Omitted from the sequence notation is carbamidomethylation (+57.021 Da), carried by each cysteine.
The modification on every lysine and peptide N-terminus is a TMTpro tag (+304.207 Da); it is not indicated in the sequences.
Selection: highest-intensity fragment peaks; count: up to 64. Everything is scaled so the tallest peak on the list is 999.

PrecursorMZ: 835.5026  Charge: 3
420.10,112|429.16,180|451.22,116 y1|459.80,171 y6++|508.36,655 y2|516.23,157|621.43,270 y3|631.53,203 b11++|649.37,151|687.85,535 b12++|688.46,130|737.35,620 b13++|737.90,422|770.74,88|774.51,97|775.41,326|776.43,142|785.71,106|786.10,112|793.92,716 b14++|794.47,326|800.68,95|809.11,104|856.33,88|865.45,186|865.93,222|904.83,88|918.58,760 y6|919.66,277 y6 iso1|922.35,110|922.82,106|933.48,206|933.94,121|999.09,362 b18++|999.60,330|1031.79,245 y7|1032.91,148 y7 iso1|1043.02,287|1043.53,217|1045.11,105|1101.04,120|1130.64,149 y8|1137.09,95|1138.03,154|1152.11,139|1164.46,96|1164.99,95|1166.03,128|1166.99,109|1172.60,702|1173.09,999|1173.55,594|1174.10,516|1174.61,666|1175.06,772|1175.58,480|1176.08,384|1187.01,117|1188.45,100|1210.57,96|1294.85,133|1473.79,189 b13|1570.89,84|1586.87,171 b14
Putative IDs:
* VVVDASNGSAGLVLPSLLGK: 0.90
Modifications: only the fixed ones
Molecular formula: C100[13C]14H196N24[15N]4O33
Calculated mass: 2503.4871 Da
Explained intensity: 33%
Bonds covered: 7 of 19
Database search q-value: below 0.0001
Species: Streptomyces formicae

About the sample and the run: Organism of origin: Streptomyces formicae. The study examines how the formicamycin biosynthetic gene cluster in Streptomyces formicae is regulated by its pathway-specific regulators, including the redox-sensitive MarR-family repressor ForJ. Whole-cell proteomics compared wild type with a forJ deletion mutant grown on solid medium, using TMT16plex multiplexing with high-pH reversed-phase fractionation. Sample details: material: whole-cell biomass; medium: SFM agar; time: 5 days growth. The proteins were cleaved with trypsin. Recorded with CID fragmentation (instrument: Orbitrap Eclipse). MS2 resolution: low (0.5 m/z tolerance).